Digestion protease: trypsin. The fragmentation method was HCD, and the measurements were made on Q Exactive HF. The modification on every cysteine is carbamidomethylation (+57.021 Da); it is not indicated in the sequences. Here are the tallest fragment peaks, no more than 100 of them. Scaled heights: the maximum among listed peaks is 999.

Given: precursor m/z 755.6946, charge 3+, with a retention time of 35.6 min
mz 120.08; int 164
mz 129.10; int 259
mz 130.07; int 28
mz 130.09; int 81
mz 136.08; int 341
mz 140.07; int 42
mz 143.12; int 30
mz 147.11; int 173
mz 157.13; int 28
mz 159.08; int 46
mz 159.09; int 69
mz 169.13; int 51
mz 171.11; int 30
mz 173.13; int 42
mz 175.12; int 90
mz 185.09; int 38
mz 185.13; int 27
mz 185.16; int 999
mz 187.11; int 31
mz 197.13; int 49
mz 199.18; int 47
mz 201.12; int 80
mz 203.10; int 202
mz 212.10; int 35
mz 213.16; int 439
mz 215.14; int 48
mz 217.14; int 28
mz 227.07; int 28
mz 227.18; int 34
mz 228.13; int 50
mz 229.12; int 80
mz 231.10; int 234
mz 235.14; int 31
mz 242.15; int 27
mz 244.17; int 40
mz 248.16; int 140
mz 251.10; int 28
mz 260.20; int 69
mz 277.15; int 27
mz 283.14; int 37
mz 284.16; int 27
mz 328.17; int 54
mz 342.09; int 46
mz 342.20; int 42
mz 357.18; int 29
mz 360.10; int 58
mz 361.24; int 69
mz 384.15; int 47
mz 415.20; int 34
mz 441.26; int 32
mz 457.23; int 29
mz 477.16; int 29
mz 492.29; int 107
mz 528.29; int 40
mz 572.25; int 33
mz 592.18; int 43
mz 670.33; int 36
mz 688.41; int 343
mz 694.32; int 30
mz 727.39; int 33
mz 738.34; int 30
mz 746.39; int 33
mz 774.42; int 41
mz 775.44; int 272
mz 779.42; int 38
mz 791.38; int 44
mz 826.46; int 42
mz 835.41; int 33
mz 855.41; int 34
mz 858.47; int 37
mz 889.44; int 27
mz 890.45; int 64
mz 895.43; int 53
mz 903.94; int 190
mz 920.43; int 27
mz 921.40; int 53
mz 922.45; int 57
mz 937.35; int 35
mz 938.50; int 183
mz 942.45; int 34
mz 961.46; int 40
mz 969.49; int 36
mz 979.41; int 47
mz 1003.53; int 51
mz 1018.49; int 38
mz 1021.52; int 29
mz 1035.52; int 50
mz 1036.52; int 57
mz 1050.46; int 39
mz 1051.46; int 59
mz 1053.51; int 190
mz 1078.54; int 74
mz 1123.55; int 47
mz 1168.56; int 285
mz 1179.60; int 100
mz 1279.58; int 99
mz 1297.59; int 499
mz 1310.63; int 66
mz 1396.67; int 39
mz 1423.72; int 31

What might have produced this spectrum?
TELDPNGDLMTGYTERPDLK
Estimated confidence: near certain
Alternatives: nothing close

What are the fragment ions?
147.11 [y1] | 260.20 [y2] | 858.47 [y7] | 1021.52 [y8] | 1078.54 [y9] | 1179.60 [y10] | 1310.63 [y11] | 1423.72 [y12] | 855.41 [y15^2] | 903.94 [y16^2] | 961.46 [y17^2] | 231.10 [b2] | 129.10 [y1-H2O] | 130.09 [y1-NH3] | 1003.53 [y8-H2O] | 895.43 [y16-NH3^2] | 1051.46 [b19-NH3^2] | 203.10 [a2] | 384.15 [int. DPNG] | 136.08 [Imm-Y]

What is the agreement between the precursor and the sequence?
The mass error is -0.5 ppm, as the calculated m/z is 755.6950.